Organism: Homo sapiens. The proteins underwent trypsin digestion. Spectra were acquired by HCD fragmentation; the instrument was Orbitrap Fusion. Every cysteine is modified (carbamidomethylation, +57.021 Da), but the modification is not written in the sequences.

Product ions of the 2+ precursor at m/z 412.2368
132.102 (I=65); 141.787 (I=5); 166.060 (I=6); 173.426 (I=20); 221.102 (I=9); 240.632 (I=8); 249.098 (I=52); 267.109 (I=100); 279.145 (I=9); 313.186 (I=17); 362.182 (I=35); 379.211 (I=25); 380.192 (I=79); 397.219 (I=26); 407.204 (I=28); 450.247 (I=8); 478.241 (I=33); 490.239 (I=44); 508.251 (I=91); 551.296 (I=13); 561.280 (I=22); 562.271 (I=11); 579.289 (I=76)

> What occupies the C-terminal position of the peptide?
L/I, leucine or isoleucine.

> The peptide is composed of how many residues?
The peptide is 7 residues long.

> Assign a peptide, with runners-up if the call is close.
EHIQALL, 0.95

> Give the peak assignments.
132.102 y(1), 249.098 b(2)-H2O, 267.109 b(2), 313.186 IQA internal, 362.182 b(3)-H2O, 379.211 HIQ internal, 380.192 b(3), 450.247 HIQA internal, 490.239 b(4)-H2O, 508.251 b(4), 551.296 a(5), 561.280 b(5)-H2O, 579.289 b(5)